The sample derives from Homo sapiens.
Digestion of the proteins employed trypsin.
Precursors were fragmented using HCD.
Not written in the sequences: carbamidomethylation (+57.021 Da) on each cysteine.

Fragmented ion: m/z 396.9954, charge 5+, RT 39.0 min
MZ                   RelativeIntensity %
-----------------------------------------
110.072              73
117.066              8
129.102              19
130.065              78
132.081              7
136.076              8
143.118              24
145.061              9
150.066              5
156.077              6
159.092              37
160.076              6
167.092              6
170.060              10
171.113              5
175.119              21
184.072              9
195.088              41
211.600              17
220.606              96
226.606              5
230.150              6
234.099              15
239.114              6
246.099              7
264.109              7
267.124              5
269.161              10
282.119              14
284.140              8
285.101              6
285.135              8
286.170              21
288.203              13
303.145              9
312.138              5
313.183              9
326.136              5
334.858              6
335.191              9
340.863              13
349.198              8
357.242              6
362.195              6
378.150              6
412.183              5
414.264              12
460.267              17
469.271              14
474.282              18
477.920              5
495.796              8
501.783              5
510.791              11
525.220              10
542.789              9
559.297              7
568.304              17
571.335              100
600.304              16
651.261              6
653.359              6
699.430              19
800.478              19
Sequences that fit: {"HGSWGSGLDM[Oxidation]HTKPWIR": "99%"}
Mods: oxidation on M10
Molecular formula: C88H129N27O24S
Precursor error: -0.9 ppm
Backbone bonds with an ion: 12 of 16
Organism: Homo sapiens
Residues the ladder does not order: H1-G2, W4-G5, S6-L8
Assigned peaks: Imm-H at 110.072, internal GS-CO at 117.066, internal GL-CO at 143.118, internal GS at 145.061, Imm-W at 159.092, a2 at 167.092, internal GL at 171.113, y1 at 175.119, b2 at 195.088, internal TK at 230.150, internal HT at 239.114, b3-H2O at 264.109, b3 at 282.119, internal PW at 284.140, internal M[Oxidation]H at 285.101, y4 2+ at 286.170, y2 at 288.203, y7 3+ at 313.183, b7-H2O 2+ at 326.136, y8 3+ at 362.195, y7-H2O 2+ at 460.267, y7 2+ at 469.271, y3 at 474.282, y8-CH4SO 2+ at 510.791, b5 at 525.220, y8 2+ at 542.789, y9-CH4SO 2+ at 568.304, y4 at 571.335, y9 2+ at 600.304, b7-H2O at 651.261, y5 at 699.430, y6 at 800.478